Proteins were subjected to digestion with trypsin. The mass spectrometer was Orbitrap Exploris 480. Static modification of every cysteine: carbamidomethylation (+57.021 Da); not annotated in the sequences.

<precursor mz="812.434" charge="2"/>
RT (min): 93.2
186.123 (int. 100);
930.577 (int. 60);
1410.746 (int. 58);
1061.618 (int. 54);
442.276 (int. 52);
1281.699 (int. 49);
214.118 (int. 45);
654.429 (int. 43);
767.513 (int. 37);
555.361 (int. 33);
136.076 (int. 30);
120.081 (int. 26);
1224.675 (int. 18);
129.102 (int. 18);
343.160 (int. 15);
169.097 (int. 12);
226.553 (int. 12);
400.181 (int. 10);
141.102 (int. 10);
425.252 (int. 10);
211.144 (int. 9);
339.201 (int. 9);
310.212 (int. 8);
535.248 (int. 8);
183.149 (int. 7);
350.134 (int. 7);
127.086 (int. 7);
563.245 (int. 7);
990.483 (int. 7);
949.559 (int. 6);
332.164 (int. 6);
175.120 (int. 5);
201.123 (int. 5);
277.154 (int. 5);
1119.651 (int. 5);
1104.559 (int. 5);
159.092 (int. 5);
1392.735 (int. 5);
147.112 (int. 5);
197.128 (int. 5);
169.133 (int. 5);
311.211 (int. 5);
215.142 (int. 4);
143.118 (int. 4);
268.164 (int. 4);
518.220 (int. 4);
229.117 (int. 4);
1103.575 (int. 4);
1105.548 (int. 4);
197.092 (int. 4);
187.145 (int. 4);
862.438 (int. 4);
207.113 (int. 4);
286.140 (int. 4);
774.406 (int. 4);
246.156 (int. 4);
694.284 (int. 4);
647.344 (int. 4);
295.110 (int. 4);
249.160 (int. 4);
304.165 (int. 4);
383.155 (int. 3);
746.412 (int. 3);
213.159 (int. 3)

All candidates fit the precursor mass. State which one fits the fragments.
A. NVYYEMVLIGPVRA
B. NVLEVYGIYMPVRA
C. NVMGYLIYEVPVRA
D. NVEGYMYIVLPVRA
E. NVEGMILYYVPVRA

D

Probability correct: 0.99
Annotation: 136.076: Imm-Y, 169.133: PV-CO internal, 183.149: LP-CO internal, 186.123: a2, 197.092: b2-NH3, 197.128: PV internal, 201.123: VE-CO internal, 211.144: LP internal, 213.159: IV internal, 214.118: b2, 229.117: VE internal, 246.156: y2, 249.160: YI-CO internal, 277.154: YI internal, 286.140: VEG internal, 295.110: YM internal, 310.212: VLP internal, 343.160: b3, 350.134: EGY internal, 383.155: b4-NH3, 400.181: b4, 425.252: y4-NH3, 442.276: y4, 535.248: a5, 555.361: y5, 563.245: b5, 654.429: y6, 694.284: b6, 767.513: y7, 930.577: y8, 1061.618: y9, 1224.675: y10, 1281.699: y11, 1392.735: y12-H2O, 1410.746: y12